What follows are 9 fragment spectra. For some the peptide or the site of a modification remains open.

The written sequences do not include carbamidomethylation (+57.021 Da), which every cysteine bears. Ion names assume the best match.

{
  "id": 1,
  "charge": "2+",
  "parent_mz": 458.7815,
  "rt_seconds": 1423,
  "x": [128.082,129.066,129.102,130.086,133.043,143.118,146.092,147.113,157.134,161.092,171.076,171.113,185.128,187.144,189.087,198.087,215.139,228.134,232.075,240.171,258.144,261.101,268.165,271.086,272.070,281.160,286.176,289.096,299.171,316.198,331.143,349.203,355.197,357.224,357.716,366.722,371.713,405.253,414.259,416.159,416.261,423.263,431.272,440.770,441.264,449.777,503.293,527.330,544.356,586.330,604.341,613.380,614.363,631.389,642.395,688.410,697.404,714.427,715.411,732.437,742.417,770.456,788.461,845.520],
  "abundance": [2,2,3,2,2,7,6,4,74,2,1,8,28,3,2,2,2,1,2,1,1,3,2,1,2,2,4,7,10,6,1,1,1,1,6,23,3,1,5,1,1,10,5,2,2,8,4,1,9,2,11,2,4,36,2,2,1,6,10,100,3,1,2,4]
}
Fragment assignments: {"129.102": "y1-18", "130.086": "y1-17", "147.113": "y1", "157.134": "a2", "161.092": "int. TS-28", "171.076": "int. TS-18", "185.128": "b2", "187.144": "int. LT-28", "189.087": "int. TS", "215.139": "int. LT", "258.144": "y2-17", "268.165": "b3-18", "286.176": "b3", "316.198": "y5^2+", "355.197": "b4-18", "357.224": "int. SLR", "357.716": "y6-18^2+", "366.722": "y6^2+", "414.259": "y7-18^2+", "423.263": "y7^2+", "431.272": "y3", "449.777": "p-18^2+", "527.330": "y4-17", "544.356": "y4", "613.380": "y5-18", "614.363": "y5-17", "631.389": "y5", "642.395": "b6", "714.427": "y6-18", "715.411": "y6-17", "732.437": "y6", "770.456": "b7", "845.520": "y7"}
Interpretation: ALTSLRQK
Match confidence: fairly high, 95%

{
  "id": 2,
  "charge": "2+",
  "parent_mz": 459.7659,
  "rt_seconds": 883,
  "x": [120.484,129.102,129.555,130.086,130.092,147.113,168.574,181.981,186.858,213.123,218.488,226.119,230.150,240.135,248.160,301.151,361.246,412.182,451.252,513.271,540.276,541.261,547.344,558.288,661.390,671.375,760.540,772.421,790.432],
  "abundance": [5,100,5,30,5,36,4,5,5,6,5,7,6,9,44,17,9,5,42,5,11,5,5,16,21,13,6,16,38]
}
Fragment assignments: {"129.102": "y1-18", "130.086": "y1-17", "147.113": "y1", "230.150": "a2", "240.135": "b2-18", "248.160": "y2", "301.151": "int. NSV", "361.246": "y3", "451.252": "p-17^2+", "540.276": "b5-18", "541.261": "b5-17", "547.344": "y5", "558.288": "b5", "661.390": "y6", "671.375": "b6", "772.421": "b7", "790.432": "y7"}
Interpretation: KENSVITK
Match confidence: high, 98%

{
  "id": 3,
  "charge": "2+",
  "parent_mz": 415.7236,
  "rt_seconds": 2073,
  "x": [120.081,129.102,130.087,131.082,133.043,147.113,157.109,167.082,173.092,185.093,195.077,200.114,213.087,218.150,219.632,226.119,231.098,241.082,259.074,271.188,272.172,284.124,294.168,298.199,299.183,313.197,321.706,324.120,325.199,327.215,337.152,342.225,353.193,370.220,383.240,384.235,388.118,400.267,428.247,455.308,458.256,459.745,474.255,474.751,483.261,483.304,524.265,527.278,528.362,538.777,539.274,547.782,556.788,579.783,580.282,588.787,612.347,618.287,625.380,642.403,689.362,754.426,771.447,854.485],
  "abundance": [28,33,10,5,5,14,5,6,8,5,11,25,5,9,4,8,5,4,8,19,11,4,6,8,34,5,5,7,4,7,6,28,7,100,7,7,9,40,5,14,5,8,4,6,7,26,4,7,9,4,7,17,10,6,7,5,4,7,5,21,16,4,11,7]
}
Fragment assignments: none made
Interpretation: not identified

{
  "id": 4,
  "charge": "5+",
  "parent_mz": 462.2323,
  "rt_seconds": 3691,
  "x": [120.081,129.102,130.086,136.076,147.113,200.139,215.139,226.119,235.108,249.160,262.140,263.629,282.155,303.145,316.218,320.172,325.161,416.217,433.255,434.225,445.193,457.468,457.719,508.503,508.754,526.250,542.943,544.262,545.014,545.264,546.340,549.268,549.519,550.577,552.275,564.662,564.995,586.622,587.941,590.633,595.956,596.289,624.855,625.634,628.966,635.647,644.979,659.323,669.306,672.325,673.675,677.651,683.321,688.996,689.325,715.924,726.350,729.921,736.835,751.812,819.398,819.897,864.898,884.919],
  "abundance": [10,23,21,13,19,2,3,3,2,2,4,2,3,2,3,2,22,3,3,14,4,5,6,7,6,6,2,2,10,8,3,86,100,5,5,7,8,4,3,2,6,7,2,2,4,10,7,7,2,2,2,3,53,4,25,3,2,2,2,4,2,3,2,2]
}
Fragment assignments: {"120.081": "imm(F)", "129.102": "y1-18", "130.086": "y1-17", "136.076": "imm(Y)", "147.113": "y1", "249.160": "a2", "262.140": "y2", "433.255": "b3", "546.340": "b4", "587.941": "y13^3+", "625.634": "y14^3+"}
Interpretation: IYRLICRNTYEREMFDK
Match confidence: medium, 75%

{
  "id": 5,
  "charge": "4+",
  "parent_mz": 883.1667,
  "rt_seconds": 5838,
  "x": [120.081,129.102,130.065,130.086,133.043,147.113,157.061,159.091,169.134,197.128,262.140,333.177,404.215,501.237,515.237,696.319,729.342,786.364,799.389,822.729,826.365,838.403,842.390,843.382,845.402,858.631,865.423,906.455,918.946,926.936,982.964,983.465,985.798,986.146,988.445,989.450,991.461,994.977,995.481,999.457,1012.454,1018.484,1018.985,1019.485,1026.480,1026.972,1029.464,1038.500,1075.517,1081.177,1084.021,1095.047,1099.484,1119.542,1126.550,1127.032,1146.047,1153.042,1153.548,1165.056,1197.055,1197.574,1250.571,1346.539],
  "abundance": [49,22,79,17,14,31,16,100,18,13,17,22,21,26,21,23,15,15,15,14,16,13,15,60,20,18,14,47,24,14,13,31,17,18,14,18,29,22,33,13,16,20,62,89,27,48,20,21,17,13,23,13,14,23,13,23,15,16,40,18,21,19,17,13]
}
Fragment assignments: none made
Interpretation: unassigned

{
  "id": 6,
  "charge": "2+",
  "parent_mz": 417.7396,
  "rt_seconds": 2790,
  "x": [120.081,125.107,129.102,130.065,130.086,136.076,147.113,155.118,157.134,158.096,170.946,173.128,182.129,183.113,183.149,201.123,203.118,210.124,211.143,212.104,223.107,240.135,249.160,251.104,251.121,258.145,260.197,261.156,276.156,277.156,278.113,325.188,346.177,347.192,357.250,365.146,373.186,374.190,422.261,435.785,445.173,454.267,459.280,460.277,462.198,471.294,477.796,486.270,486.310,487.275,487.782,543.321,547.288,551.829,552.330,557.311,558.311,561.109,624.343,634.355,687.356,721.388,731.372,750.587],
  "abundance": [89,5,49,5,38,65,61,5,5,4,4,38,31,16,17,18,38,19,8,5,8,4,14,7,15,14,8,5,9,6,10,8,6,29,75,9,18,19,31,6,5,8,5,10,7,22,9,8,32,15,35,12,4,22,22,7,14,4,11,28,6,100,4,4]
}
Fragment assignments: {"129.102": "y1-18", "130.086": "y1-17", "136.076": "imm(Y)", "147.113": "y1", "173.128": "a2", "183.113": "b2-18", "201.123": "b2", "260.197": "y2", "325.188": "int. NPI", "346.177": "b3-18", "357.250": "y3", "365.146": "int. SYN", "454.267": "y4-17", "462.198": "int. SYNP", "471.294": "y4", "634.355": "y5", "721.388": "y6"}
Interpretation: LSYNPIK
Match confidence: fairly high, 95%

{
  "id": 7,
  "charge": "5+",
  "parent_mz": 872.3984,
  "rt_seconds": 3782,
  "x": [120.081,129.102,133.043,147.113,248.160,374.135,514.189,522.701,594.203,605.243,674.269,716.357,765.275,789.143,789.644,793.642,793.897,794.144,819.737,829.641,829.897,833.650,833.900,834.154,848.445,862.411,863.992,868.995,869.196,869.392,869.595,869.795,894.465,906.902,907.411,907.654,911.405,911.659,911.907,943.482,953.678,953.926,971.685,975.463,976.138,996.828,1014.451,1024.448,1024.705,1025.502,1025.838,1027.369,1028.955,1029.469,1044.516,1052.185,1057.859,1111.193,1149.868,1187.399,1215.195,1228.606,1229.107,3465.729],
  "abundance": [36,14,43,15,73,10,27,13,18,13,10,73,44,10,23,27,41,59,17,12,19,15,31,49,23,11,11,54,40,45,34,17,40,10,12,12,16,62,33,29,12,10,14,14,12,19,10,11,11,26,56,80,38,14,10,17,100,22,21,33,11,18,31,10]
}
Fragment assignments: {"120.081": "imm(F)", "129.102": "y1-18", "133.043": "imm(C(cam))", "147.113": "y1", "248.160": "y2", "374.135": "b6-18^2+", "514.189": "b8^2+", "594.203": "b9^2+", "605.243": "b5", "716.357": "y8", "765.275": "b6", "848.445": "y24^3+", "868.995": "p-17^5+", "869.196": "p-17^5+ isotope", "869.392": "p-17^5+ 2nd isotope", "869.595": "p-17^5+ 3rd isotope", "1025.502": "y28^3+", "1025.838": "y28^3+ isotope", "1027.369": "b8", "1057.859": "y29^3+", "1111.193": "y30^3+", "1187.399": "b9"}
Interpretation: NRCSSCFDCPSCFHTLSTRATTQQRQVLQDPAAGGDTK
Match confidence: low, 60%

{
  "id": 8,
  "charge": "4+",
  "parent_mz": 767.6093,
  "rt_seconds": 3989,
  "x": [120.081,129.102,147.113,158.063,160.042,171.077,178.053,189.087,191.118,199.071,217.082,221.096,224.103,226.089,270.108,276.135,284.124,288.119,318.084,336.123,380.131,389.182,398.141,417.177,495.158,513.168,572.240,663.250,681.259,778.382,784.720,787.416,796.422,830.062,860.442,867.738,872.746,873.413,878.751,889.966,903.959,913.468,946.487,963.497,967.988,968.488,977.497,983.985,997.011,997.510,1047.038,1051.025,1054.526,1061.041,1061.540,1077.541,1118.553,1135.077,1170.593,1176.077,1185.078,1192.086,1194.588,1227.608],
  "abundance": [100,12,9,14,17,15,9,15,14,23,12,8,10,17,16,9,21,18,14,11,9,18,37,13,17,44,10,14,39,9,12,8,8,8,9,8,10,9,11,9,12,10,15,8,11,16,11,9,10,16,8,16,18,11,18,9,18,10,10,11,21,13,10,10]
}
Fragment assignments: none made
Interpretation: unassigned

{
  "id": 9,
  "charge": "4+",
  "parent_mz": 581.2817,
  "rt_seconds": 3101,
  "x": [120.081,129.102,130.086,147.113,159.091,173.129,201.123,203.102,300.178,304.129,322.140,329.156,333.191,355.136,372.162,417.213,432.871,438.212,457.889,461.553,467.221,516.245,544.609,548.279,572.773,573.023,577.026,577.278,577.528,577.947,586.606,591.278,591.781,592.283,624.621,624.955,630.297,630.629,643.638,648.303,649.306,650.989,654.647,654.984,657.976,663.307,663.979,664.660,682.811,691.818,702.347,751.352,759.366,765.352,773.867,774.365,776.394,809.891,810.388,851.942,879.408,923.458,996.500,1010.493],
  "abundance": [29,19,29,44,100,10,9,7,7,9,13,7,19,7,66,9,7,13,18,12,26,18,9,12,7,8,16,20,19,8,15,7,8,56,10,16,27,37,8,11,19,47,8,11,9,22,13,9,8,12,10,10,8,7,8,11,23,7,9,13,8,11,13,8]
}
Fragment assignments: none made
Interpretation: not identified

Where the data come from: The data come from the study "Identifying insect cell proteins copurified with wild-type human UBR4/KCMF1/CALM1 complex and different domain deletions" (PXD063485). The sample under study is from Trichoplusia ni. Sample details: strain: High Five cells; material: purified recombinant human UBR4/KCMF1/CALM1 complex with copurified insect proteins; extract: HisTrap affinity and size-exclusion purification. For digestion, trypsin was used. The spectra come from Orbitrap Exploris 480, and fragmentation was by HCD.